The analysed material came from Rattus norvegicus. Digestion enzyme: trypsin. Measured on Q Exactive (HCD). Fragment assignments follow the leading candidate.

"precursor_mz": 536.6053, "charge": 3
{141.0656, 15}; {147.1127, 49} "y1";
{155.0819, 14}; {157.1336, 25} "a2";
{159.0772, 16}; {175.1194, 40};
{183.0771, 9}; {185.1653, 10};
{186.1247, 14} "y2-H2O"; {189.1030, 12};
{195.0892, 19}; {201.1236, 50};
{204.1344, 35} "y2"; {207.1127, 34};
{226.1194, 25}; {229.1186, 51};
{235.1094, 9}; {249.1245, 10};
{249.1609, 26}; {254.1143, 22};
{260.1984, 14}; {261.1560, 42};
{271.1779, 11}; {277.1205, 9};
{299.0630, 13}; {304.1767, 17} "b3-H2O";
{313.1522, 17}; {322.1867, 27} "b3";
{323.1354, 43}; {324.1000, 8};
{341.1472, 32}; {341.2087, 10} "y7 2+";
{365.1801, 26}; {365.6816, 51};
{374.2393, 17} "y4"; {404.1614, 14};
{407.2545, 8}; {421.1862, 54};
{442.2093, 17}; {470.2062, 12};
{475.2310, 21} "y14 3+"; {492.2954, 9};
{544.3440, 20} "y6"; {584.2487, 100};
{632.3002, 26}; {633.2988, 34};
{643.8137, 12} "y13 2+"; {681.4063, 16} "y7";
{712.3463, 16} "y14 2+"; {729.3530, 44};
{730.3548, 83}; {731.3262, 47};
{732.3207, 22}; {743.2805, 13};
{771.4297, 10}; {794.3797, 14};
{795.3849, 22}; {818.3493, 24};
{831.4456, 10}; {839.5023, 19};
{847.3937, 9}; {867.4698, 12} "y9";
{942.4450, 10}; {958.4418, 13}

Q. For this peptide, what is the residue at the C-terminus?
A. K, lysine.

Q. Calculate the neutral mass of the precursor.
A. Computed: 1606.794 Da. Method: (m/z − 1.00728) × 3.

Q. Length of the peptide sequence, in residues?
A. Length: 16 residues.

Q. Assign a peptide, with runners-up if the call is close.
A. ALHGTC[Carbamidomethyl]TGEHGIGLGK (prob. 0.99)